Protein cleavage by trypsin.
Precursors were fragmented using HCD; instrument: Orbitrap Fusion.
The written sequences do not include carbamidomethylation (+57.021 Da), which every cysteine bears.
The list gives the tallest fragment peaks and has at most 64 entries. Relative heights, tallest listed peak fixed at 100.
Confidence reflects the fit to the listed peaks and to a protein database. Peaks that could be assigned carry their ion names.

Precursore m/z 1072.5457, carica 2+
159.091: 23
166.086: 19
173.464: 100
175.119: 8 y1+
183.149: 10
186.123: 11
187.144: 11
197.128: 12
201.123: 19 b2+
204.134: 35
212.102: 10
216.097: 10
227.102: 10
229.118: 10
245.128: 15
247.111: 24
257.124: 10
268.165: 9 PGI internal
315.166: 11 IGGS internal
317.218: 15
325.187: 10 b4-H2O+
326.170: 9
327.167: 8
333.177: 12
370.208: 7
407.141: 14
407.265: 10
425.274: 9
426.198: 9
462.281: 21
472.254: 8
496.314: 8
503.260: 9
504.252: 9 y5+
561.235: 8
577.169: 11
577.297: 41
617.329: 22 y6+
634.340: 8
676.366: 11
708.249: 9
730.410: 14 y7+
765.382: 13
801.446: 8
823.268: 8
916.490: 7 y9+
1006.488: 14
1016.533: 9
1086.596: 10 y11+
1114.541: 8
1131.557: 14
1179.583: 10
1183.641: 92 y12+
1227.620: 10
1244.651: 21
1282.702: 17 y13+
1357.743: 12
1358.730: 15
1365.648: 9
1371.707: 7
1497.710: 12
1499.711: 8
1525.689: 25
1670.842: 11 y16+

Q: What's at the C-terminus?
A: That is arginine (R).

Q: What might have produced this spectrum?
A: TVAAMDCLVPGIGEIIGGSQR (99%)